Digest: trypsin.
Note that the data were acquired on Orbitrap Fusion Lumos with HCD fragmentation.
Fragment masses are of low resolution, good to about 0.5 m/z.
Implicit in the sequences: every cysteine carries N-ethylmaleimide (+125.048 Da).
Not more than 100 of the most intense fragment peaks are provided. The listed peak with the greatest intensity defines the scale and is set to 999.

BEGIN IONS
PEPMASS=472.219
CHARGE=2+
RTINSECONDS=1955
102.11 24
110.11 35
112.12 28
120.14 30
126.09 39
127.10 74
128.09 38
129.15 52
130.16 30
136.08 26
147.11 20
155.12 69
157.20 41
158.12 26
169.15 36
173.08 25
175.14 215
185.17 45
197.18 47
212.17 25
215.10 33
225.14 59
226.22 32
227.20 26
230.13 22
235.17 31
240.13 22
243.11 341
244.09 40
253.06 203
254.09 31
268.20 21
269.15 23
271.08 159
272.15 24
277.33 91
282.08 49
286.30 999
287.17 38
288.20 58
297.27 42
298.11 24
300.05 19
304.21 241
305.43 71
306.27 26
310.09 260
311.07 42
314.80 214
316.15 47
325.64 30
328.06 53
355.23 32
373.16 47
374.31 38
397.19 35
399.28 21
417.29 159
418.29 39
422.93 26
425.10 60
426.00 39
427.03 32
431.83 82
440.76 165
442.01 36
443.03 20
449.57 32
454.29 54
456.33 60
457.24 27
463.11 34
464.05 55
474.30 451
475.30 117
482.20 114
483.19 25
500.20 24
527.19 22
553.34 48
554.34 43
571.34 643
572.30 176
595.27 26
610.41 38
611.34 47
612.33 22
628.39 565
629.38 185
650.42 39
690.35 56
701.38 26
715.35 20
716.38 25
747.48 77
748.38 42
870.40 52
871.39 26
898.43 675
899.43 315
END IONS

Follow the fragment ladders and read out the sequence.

With m/z 472.219 and charge 2+, the precursor has a neutral mass of 942.423 Da.

The y series is read from the C-terminus and starts from water plus a proton (19.018):
y1 175.14: +156.12 = R
y2 304.21: +129.07 = E
y3 417.29: +113.08 = L/I
y4 474.30: +57.01 = G
y5 571.34: +97.04 = P
y6 628.39: +57.05 = G
y7 715.35: +86.96 = S
How far from the last y ion to MH+? 228.08 = C(+125.05)

From the N-terminus, the b series, with one proton (1.007) as its origin:
b2 316.15: +315.14 = a gap, perhaps C(+125.05) + S, or E + W
b3 373.16: +57.01 = G
b5 527.19: +154.03 = a gap, perhaps G + P
Last b ion to whole peptide (MH+, less water): 398.23 = a gap, left open

Record: peptide CSGPGLER, matched; mass 942.423 Da, calculated. The mass differences alone cannot distinguish L from I.

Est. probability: 0.99
Peaks accounted for: 175.14: y1 +R; 304.21: y2 +E; 417.29: y3 +L; 474.30: y4 +G; 571.34: y5 +P; 286.30: y5^2; 628.39: y6 +G; 314.80: y6^2; 715.35: y7 +S; 316.15: b2 +CS; 373.16: b3 +G; 527.19: b5 +PG; 399.28: y3-H2O; 456.33: y4-H2O; 553.34: y5-H2O; 277.33: y5-H2O^2; 610.41: y6-H2O; 611.34: y6-NH3; 355.23: b3-H2O; 288.20: a2; 418.29: y3 13C; 475.30: y4 13C; 572.30: y5 13C; 629.38: y6 13C